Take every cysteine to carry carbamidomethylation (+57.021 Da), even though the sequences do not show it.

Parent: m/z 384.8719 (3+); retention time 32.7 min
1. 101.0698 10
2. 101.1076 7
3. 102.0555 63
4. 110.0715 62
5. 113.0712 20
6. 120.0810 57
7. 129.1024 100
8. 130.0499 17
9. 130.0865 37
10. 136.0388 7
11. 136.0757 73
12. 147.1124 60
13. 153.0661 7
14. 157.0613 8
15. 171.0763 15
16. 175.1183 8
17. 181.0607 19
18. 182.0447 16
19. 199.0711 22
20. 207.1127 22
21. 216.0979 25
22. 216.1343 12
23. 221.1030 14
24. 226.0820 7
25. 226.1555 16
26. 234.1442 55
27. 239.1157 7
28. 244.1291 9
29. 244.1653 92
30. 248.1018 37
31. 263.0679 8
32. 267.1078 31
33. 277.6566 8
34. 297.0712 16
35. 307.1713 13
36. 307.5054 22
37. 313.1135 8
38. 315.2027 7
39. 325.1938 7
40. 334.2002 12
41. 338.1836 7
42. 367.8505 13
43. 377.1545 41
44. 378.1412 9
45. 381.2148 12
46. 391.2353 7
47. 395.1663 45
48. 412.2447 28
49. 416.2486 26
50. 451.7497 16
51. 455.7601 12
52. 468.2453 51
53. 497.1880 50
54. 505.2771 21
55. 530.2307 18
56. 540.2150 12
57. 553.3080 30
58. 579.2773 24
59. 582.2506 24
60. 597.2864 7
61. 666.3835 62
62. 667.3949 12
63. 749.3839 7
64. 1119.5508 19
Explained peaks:
Imm-K	101.11
Imm-E	102.06
Imm-H	110.07
y1-18	129.10
y1-17	130.09
y1	147.11
a2	216.10
b2-18	226.08
y2-18	226.16
internal-SGV	244.13
y2	244.17
b3-18	313.11
y3	315.20
y4	416.25
y5	553.31
y6	666.38
Sequences that fit:
* NESGVLHTAPK, probability 99%
Mods: none
Calculated monoisotopic mass: 1151.5935 Da
Error: +0.3 ppm
Bonds covered: 6 of 10
Organism: Drosophila melanogaster
Neutral mass: 1151.594 Da
Further peaks fit a co-eluting peptide: EHQYESFSK, 3+, precursor 385.51. Ions: y2 234.14, b2 267.11, y3 381.21, b3 395.17, y4 468.25, y5 597.29

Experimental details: The sample was taken from Drosophila melanogaster. The proteins were cleaved with trypsin. Spectrometer: Q Exactive.